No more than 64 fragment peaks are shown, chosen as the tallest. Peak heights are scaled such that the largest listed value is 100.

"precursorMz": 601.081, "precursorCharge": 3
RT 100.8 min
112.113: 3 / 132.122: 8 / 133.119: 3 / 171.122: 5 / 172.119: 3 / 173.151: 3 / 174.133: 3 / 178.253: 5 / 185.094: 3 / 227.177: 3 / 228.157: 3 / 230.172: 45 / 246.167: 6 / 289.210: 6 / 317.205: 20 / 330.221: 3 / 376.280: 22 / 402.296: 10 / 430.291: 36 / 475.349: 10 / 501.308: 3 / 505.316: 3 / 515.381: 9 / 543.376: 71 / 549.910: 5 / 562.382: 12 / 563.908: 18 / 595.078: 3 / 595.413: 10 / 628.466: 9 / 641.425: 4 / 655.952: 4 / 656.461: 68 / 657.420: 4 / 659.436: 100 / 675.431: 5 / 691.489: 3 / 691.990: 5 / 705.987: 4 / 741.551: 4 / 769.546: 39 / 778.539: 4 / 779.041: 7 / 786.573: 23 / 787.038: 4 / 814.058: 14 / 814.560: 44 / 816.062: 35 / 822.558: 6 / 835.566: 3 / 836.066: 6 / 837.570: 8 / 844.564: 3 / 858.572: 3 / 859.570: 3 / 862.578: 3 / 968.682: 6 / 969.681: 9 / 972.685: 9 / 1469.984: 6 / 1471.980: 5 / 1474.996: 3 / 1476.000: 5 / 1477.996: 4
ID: [TMT6plex]-SLLILK[TMT6plex]P[Oxidation]SVK[TMT6plex] (good, 90%)
Mods: a TMT 6/10/11-plex tag on the N-terminus, a TMT 6/10/11-plex tag on K6, oxidation on P7 and a TMT 6/10/11-plex tag on K10
Elemental formula: C76[13C]12H156N15[15N]3O20
Monoisotopic mass: 1800.2057 Da
Cleavages seen: 9 of 9
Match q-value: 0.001
Source protein: Large ribosomal subunit protein uL3 (rplC, Q250N2)
Location: 201-210
Species: Desulfitobacterium hafniense
Peak identities: internal-LL = 227.177; cleaved tag = 230.172; a(1) = 289.210; b(1) = 317.205; y(1) = 376.280; a(2) = 402.296; b(2) = 430.291; y(2) = 475.349; a(3) = 515.381; b(3) = 543.376; y(3) = 562.382; b(6)(2+) = 563.908; parent-H2O(3+) = 595.078; parent-NH3(3+) = 595.413; a(4) = 628.466; b(4) = 656.461; y(4)-H2O = 657.420; y(4) = 675.431; a(5) = 741.551; b(5) = 769.546

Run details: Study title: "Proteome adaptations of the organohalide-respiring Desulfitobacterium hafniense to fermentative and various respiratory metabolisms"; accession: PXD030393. Sample: Desulfitobacterium hafniense DCB-2. Conditions of this sample: strain: DCB-2; material: cells; extract: OFF-Gel peptide fraction; fraction: 12. The sample was digested using trypsin. Recorded with HCD fragmentation (instrument: Orbitrap Fusion Lumos).